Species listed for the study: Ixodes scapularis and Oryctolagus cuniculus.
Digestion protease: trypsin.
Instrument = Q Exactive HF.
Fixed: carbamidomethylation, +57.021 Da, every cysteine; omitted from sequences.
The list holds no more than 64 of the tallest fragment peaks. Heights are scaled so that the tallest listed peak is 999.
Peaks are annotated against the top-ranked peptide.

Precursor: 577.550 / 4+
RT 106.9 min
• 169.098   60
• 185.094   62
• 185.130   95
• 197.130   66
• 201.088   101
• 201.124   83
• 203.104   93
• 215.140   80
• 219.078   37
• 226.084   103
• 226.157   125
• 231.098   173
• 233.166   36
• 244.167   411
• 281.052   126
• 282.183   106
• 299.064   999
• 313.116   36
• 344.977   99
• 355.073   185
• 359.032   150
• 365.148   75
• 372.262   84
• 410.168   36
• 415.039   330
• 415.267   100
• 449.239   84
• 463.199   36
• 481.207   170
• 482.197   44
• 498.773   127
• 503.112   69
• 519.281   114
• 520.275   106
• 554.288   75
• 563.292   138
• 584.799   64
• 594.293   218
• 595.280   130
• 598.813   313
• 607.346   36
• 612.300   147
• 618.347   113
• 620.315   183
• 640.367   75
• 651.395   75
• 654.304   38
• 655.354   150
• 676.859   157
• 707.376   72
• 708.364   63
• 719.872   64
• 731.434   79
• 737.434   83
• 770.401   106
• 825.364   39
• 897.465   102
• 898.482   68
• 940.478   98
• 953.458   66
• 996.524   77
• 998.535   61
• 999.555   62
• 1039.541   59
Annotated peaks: no ion series assigned
Peptide: no reliable match